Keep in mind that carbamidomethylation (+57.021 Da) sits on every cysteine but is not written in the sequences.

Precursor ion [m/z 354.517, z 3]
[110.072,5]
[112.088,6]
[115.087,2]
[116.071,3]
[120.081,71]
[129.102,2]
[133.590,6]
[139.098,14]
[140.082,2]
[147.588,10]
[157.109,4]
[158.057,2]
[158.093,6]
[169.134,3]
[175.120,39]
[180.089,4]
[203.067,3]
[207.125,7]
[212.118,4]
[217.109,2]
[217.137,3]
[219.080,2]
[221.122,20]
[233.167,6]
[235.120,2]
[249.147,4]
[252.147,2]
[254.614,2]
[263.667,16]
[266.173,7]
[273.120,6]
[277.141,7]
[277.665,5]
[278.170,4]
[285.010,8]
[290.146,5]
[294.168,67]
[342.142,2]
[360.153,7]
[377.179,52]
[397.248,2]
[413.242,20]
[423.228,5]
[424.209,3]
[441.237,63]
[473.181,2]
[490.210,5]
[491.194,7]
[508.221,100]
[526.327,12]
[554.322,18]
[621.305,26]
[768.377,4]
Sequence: RHFLMSDR (very strong)
Mods: none
Calculated monoisotopic mass: 1060.5236 Da
Explained intensity: 86%
Species: Homo sapiens
Residues whose order the peaks leave open: R1-H2
Annotation: 508.22 = y4+, 120.08 = F immonium, 294.17 = b2+, 441.24 = b3+, 377.18 = y3+, 175.12 = y1+, 621.31 = y5+, 221.12 = b3++, 413.24 = a3+, 554.32 = b4+, 526.33 = a4+, 147.59 = b2++, 360.15 = y3-NH3+, 277.14 = b2-NH3+, 266.17 = a2+, 491.19 = y4-NH3+, 158.09 = y1-NH3+, 112.09 = R-NH3 immonium, 273.12 = y2-NH3+, 423.23 = b3-H2O+, 490.21 = y4-H2O+, 277.67 = b4++, 290.15 = y2+, 110.07 = H immonium, 180.09 = y3-H2O++, 212.12 = b3-H2O++, 157.11 = y1-H2O+, 768.38 = y6+, 424.21 = b3-NH3+, 203.07 = internal SD, 254.61 = y4++, 219.08 = internal MS

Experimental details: The sample comes from Homo sapiens. For these spectra the fragmentation method was HCD.